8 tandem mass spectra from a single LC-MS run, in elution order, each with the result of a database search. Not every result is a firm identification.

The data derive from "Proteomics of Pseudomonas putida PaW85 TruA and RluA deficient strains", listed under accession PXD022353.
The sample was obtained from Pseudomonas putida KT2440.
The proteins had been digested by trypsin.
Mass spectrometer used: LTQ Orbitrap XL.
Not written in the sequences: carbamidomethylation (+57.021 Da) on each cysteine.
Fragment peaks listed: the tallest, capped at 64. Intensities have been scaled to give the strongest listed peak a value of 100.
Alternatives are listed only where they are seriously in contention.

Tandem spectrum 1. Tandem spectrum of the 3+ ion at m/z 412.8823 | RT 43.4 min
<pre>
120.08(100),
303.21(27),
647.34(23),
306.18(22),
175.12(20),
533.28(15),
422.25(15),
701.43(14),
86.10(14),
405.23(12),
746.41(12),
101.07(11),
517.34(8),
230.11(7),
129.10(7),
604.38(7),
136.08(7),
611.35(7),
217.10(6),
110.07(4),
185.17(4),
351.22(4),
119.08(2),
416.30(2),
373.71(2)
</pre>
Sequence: FNTQVGTADKR
P(correct): 90%
Competing matches: nothing close
Precursor error: -0.6 ppm
Bond coverage: 4 of 10
Assigned peaks: immonium Q (101.07), immonium F (120.08), y1 (175.12), TQ internal (230.11), y2 (303.21), y7(2+) (373.71), y6 (647.34), y7 (746.41)

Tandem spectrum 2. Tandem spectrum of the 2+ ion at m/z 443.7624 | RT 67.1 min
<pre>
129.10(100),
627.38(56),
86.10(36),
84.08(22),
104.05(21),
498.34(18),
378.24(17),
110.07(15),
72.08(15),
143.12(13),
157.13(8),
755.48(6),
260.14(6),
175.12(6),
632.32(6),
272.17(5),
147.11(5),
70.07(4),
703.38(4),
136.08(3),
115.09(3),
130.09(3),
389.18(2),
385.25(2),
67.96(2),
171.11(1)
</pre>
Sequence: MKELIPR
P(correct): 99%
Competing matches: nothing close
Precursor error: -0.4 ppm
Bond coverage: 6 of 6
Assigned peaks: immonium P (70.07), immonium K-17 (84.08), immonium L/I (86.10), immonium M (104.05), y1 (175.12), b2 (260.14), y2 (272.17), y6(2+) (378.24), y3 (385.25), b3 (389.18), y4 (498.34), y5 (627.38), y6 (755.48)

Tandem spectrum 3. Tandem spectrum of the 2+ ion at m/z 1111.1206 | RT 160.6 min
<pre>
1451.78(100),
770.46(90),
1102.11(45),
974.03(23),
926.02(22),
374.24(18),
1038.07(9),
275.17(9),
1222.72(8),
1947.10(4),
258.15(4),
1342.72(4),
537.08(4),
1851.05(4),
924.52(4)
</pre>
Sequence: ELKPGTVLRIDNDPWLVQK
P(correct): 30%
Competing matches: ELKPGTVIRIDNDPWLVQK, probability 30%; EIKPGTVLRIDNDPWLVQK, probability 30%
Assigned peaks under the best match: y2-17 (258.15), y2 (275.17), y3 (374.24), y6 (770.46), b16(2+) (924.52), y16(2+) (926.02), b17(2+) (974.03), b18(2+) (1038.07), parent-18(2+) (1102.11), b11 (1222.72), b13 (1451.78), y16 (1851.05), b17 (1947.10)

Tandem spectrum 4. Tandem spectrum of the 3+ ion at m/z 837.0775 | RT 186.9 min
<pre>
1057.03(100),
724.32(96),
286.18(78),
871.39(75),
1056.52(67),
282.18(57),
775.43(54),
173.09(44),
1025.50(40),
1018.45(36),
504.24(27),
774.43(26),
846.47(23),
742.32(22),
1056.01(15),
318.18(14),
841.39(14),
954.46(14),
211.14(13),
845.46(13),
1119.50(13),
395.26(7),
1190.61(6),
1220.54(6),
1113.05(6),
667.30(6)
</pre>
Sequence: TAILGIDGKGEYATTFFGYGENGK
P(correct): 90%
Competing matches: nothing close
Precursor error: -2.6 ppm
Bond coverage: 10 of 23
Assigned peaks: b2 (173.09), b3 (286.18), y3 (318.18), y5 (504.24), y6 (667.30), y7 (724.32), y8 (871.39), y9 (1018.45), y10 (1119.50), y11 (1220.54)

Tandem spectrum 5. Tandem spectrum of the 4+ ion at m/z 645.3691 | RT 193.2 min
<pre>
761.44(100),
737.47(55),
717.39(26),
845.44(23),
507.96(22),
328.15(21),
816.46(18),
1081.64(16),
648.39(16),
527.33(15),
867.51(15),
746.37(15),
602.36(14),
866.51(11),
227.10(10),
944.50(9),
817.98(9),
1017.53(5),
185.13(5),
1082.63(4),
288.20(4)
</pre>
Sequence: LAAPTEYVVLPETISKEPLGPVVR
P(correct): 90%
Competing matches: nothing close
Precursor error: +2.1 ppm
Bond coverage: 10 of 23
Assigned peaks: b2 (185.13), PE internal (227.10), PTE internal (328.15), y14(3+) (507.96), y5 (527.33), y12(2+) (648.39), y7 (737.47), b7 (746.37), y14(2+) (761.44), y15(2+) (817.98), b8 (845.44), y8 (866.51), y16(2+) (867.51), b9 (944.50), y10 (1081.64)
Looks chimeric with: FDIEKDVLGVVDGKEIR/3 at m/z 644.69, with y2 (288.20), y5 (602.36), y6 (717.39), y7 (816.46), b9 (1017.53)

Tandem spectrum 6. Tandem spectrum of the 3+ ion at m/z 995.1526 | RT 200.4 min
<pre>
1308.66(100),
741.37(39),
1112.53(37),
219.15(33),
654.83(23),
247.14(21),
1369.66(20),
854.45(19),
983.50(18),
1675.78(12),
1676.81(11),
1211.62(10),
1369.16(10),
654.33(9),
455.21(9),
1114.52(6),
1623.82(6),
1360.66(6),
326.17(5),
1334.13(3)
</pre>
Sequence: FVAGGNQSGEDKAVSDLPVEEISFNFAR
P(correct): 90%
Competing matches: nothing close
Precursor error: +0.0 ppm
Bond coverage: 10 of 27
Assigned peaks: a2 (219.15), b2 (247.14), DLP internal (326.17), PVEE internal (455.21), y5 (654.33), y11(2+) (654.83), y6 (741.37), y7 (854.45), y8 (983.50), y9 (1112.53), y10 (1211.62), y11 (1308.66), b14 (1360.66), y26(2+) (1369.16), b26(2+) (1369.66), y14 (1623.82), b17 (1675.78)

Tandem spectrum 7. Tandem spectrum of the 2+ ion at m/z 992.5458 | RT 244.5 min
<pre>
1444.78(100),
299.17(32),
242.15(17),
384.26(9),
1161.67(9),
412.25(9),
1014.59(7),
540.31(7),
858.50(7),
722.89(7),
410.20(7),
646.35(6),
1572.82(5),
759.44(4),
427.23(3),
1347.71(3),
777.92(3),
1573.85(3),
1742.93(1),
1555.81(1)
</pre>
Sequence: LQGLQPGEFGVVIGELTAR
P(correct): 99%
Competing matches: nothing close
Precursor error: -0.9 ppm
Bond coverage: 10 of 18
Assigned peaks: b2 (242.15), b3 (299.17), a4 (384.26), b4 (412.25), QGLQ internal (427.23), b5 (540.31), y6 (646.35), y14(2+) (722.89), y7 (759.44), y15-18(2+) (777.92), y8 (858.50), y10 (1014.59), y11 (1161.67), y13 (1347.71), y14 (1444.78), y15-17 (1555.81), y15 (1572.82), y17 (1742.93)

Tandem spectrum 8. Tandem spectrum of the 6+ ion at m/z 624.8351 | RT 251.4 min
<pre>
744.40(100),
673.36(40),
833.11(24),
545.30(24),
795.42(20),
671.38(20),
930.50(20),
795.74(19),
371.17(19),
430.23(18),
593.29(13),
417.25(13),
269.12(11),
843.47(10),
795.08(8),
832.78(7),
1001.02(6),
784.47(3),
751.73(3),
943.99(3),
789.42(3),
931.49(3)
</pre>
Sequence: QM[+15.9949]GVPVHINIEEIRKPELDGMLVAQSVAQQLER
P(correct): 55%
Competing matches: QMGVPVHINIEEIRKPELDGM[+15.9949]LVAQSVAQQLER, probability 35%
Assigned peaks under the best match: b3-64 (269.12), y3 (417.25), y4 (545.30), y12(2+) (671.38), y5 (673.36), y6 (744.40), y7 (843.47), y8 (930.50), y17(2+) (943.99)